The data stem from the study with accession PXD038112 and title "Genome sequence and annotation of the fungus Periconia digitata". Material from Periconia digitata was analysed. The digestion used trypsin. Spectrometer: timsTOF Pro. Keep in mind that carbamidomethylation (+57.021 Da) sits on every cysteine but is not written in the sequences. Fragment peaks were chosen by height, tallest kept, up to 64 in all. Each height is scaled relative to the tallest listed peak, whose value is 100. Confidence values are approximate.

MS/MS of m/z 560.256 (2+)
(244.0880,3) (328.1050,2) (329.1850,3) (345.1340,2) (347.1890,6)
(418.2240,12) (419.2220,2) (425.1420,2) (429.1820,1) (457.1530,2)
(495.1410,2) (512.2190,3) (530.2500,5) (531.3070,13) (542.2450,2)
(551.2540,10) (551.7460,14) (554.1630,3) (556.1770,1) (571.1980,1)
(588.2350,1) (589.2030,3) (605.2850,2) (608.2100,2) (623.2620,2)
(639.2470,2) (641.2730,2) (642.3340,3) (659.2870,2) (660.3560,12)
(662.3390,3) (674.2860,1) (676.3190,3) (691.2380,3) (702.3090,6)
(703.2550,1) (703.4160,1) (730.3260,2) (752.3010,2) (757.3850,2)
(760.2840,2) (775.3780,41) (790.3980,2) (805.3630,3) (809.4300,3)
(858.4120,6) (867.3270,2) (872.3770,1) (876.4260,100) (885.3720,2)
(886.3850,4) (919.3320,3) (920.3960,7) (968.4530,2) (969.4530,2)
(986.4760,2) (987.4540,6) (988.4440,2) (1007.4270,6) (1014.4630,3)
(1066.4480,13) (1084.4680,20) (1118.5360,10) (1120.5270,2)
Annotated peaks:
244.0880  b2
328.1050  b3-NH3
329.1850  y3-H2O
345.1340  b3
347.1890  y3
418.2240  y4
531.3070  y5
551.2540  p-H2O++
551.7460  p-NH3++
571.1980  b5-H2O
589.2030  b5
642.3340  y6-H2O
660.3560  y6
757.3850  y7-H2O
775.3780  y7
858.4120  y8-H2O
876.4260  y8
986.4760  y9-H2O
987.4540  y9-NH3
Best hit: DQTDELAEAK
Estimated confidence: secure, 99%
Modified residues: none
Explained intensity: 62%
Backbone bonds with an ion: 6 of 9
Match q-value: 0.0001
Observed mass: 1118.497 Da
Order taken from the database: D1-Q2, E8-K10